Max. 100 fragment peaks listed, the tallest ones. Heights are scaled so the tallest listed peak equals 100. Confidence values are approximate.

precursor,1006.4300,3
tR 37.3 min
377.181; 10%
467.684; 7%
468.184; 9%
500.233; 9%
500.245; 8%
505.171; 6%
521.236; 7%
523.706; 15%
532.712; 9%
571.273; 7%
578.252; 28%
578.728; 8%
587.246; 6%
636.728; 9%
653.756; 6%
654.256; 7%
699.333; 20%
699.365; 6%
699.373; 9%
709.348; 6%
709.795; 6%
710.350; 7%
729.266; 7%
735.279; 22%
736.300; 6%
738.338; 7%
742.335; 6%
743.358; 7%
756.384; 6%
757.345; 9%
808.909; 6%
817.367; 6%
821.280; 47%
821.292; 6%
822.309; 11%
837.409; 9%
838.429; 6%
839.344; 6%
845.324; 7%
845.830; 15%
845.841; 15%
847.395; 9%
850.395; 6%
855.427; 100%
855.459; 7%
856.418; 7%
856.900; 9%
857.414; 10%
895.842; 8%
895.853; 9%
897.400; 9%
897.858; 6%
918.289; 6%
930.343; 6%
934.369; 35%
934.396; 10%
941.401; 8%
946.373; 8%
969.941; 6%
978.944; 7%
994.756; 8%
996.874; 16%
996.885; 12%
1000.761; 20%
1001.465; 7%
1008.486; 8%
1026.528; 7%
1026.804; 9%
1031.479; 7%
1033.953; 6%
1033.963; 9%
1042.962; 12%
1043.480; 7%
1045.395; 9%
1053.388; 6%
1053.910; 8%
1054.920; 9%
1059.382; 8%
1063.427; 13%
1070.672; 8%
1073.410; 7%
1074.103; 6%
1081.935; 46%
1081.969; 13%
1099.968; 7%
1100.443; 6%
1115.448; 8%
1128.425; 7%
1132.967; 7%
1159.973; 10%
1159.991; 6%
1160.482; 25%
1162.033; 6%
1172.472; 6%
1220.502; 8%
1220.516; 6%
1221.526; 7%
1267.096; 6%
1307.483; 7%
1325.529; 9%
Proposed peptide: AALDEAQGVGLDSTGYYDQEIY(+79.97)GGSDSR
Assignment confidence: 99%
PTMs: phosphorylation on Y22
Elemental formula: C124H186N33O53P
Explained intensity: 47%
Bond coverage: 15 of 27
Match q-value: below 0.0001
From protein: Splicing factor 3B subunit 1 (SF3B1, O75533)
Species: Homo sapiens
Observed mass: 3016.268 Da
Residues the ladder does not order: A1-E5, G8-V9, G10-L11, D12-S13, G15-Y16, D18-Q19, G24-S25, D26-R28
Annotated peaks:
y3 377.181
y5 521.236
y6 578.252
y7 821.280
y8 934.369
y8^2 467.684
y9 1063.427
y11^2 653.756
y12^2 735.279
y14^2 845.324
y15^2 895.853
y17^2 996.874
y19^2 1081.935
y21^2 1159.973
b5 500.233
b6 571.273
b7 699.333
b9 855.427
y9-18 1045.395
y16-18^2 930.343
y19-17^2 1073.410
b8-18 738.338
b9-18 837.409
b11-17 1008.486
p-17^3 1000.761
y11^2 M+1 654.256
y21^2 M+1 1160.482

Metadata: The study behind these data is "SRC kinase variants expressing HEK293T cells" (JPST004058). The analysed material came from Homo sapiens. Sample details: strain: HEK293T; material: cell lysate; extract: TiO2 phosphopeptide enrichment. Proteins were digested with trypsin.